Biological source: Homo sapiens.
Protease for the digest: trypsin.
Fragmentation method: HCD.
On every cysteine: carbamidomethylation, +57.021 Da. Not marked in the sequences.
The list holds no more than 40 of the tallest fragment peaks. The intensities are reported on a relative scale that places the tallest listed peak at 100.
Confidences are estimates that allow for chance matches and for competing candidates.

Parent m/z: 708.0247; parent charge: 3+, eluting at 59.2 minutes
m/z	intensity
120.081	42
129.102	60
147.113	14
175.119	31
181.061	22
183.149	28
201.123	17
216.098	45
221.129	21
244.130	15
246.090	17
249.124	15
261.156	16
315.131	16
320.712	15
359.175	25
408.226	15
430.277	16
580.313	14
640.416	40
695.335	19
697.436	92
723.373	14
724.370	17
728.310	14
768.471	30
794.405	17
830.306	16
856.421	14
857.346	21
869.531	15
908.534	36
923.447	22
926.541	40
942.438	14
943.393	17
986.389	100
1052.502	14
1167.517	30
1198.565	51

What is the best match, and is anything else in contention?
1) (carb)-ISMSHEEEPLGTAGPLALAR - 99%

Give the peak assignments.
129.10 a1, 175.12 y1, 244.13 b2, 320.71 y6^2, 430.28 y4, 640.42 y6, 697.44 y7, 728.31 b6, 768.47 y8, 857.35 b7, 908.53 y10-H2O, 926.54 y10, 986.39 b8

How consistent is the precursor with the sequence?
A theoretical m/z of 708.0248 puts the error at -0.1 ppm.

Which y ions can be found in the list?
y1, y4, y6, y7, y8 and y10.

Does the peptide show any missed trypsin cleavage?
None were missed.